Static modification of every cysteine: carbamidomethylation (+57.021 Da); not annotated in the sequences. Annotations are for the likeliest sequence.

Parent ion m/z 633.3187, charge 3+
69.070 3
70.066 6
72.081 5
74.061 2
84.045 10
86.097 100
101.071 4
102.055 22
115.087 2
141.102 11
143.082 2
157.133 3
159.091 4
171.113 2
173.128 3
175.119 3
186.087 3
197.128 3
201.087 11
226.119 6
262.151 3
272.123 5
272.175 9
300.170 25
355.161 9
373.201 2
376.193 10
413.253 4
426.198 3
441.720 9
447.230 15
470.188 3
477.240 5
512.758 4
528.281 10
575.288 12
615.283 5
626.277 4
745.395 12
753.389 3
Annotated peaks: Imm-P 70.066 | Imm-E-H2O 84.045 | Imm-L/I 86.097 | Imm-Q 101.071 | Imm-E 102.055 | internal AA-CO 115.087 | internal AA 143.082 | Imm-W 159.091 | internal IG 171.113 | y1 175.119 | internal GQ 186.087 | internal EA 201.087 | internal PQ 226.119 | y2 262.151 | internal EAA 272.123 | a2 272.175 | b2 300.170 | internal PQE 355.161 | y7^2 373.201 | y3 376.193 | b3 413.253 | internal PQEA 426.198 | y4 447.230 | internal DPQE 470.188 | b4 528.281 | y5 575.288 | y6-NH3 615.283 | internal PQEAAE 626.277 | y7 745.395 | b6 753.389
Possible sequences:
1) IWLDPQEAAEIGQANSR [0.99]
Modifications: none
Calculated mass: 1896.9330 Da
Matched intensity: 87%
Species: Cryptococcus neoformans
Neutral mass: 1896.934 Da
Order not shown by the fragments: I1-W2, P5-Q6, E7-E10, I11-G12

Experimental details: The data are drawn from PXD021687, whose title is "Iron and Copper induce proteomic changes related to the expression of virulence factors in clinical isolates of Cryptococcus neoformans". The sample material stems from Cryptococcus neoformans VNI. The digesting enzyme was trypsin. Mass spectrometer used: Q Exactive HF.